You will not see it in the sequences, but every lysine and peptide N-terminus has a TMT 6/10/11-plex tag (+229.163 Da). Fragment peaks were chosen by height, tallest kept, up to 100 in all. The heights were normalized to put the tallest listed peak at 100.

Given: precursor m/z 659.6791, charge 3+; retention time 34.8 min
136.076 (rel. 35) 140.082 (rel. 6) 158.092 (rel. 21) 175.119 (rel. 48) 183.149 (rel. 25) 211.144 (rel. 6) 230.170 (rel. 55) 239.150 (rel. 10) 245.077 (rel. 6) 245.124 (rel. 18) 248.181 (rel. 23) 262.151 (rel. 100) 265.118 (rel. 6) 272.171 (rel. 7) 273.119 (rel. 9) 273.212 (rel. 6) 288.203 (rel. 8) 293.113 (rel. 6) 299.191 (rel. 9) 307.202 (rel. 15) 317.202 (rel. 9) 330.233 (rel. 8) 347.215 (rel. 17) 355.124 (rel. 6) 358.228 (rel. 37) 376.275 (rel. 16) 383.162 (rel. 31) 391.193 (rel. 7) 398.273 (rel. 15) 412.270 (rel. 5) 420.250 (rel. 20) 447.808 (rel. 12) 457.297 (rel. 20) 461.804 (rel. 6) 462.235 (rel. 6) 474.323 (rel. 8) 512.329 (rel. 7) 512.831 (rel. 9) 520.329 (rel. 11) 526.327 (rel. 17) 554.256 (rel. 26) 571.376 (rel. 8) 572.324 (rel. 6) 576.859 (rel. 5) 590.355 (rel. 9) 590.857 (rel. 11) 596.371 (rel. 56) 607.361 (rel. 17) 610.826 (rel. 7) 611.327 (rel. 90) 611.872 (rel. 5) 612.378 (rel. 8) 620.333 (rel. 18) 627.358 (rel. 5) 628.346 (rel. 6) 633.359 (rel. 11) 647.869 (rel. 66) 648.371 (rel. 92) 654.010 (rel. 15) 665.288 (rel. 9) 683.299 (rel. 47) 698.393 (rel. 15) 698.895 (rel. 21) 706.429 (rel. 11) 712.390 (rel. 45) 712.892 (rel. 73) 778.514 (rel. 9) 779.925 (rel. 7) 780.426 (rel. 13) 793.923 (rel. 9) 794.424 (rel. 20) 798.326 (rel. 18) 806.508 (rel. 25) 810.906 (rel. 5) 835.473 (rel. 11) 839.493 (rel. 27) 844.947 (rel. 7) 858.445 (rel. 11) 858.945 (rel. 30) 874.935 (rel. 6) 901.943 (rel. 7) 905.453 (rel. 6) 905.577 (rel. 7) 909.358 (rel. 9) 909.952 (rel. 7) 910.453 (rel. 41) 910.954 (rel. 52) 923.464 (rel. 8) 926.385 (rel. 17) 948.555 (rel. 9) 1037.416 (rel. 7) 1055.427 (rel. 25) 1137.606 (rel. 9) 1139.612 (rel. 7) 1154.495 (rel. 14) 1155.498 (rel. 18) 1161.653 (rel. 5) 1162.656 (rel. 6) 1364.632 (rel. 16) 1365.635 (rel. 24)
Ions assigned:
175.119	y1
262.151	y2
391.193	y3
554.256	y4
683.299	y5
798.326	y6
926.385	y7
1055.427	y8
1154.495	y9
1364.632	y11
358.228	b1
457.297	b2
307.202	b3^2
412.270	b5^2
461.804	b6^2
526.327	b7^2
590.355	b8^2
647.869	b9^2
712.390	b10^2
793.923	b11^2
858.445	b12^2
158.092	y1-NH3
245.124	y2-NH3
665.288	y5-H2O
909.358	y7-NH3
1037.416	y8-H2O
596.371	b3-NH3
347.215	b4-NH3^2
806.508	b5-NH3
905.577	b6-NH3
330.233	a1
654.010	precursor-NH3^3
183.149	internal-PI-CO
211.144	internal-PI
245.077	internal-DE
265.118	internal-EY-CO
293.113	internal-EY
136.076	imm. Y
230.170	cleaved tag
590.857	b8^2 isotope
648.371	b9^2 isotope
712.892	b10^2 isotope
1155.498	y9 isotope
1365.635	y11 isotope
Putative IDs: {"QVRPIVEQDEYESR": 0.99}
Mods: only the fixed ones | Chemical formula: C82[13C]4H138N23[15N]O29 | Error: -0.6 ppm | Intensity explained: 60% | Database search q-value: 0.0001

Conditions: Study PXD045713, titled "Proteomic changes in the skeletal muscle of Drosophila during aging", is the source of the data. Taxon: Drosophila melanogaster. Sample conditions: run type: fraction series; strain: w1118; material: thorax (skeletal muscle), male; mixed conditions: age 1 week and 8 weeks; fraction: 6. Digestion: trypsin. Instrument used: Orbitrap Fusion. Fragmentation used: HCD.